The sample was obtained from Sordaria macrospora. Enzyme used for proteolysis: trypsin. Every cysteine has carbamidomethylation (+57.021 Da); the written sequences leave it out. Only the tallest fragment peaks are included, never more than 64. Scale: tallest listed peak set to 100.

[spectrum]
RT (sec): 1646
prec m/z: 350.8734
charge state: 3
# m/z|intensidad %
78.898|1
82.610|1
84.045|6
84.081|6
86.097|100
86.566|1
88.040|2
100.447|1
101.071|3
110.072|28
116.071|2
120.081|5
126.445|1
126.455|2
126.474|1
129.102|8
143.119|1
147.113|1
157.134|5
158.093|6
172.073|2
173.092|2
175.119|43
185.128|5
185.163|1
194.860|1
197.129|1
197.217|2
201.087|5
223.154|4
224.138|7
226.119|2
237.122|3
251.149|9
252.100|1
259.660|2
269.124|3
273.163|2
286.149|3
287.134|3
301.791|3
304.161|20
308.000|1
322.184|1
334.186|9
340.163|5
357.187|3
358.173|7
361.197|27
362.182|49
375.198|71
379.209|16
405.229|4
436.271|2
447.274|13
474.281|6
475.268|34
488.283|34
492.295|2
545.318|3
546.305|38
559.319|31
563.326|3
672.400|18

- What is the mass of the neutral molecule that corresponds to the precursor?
  1049.598 Da; that is (m/z − 1.00728) times 3.

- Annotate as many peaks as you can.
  {"imm E-H2O": 84.045, "imm L/I": 86.097, "a1+": 101.071, "imm H": 110.072, "internal LA-CO": 157.134, "y1-NH3+": 158.093, "internal AE-CO": 173.092, "y1+": 175.119, "internal LA": 185.128, "internal AE": 201.087, "internal LH-CO": 223.154, "b2-H2O+": 224.138, "internal LH": 251.149, "b5-H2O++": 273.163, "y2-H2O+": 286.149, "y2-NH3+": 287.134, "y2+": 304.161, "internal HLA": 322.184, "y3-H2O+": 357.187, "y3-NH3+": 358.173, "b3-H2O+": 361.197, "b3-NH3+": 362.182, "y3+": 375.198, "b3+": 379.209, "b4-H2O+": 474.281, "b4-NH3+": 475.268, "y4+": 488.283, "b4+": 492.295, "b5-H2O+": 545.318, "b5-NH3+": 546.305, "y5+": 559.319, "b5+": 563.326, "y6+": 672.400}

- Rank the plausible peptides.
  QLHLALAER
How sure: 99%
Other contenders: none

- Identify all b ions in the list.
  b3, b4 and b5.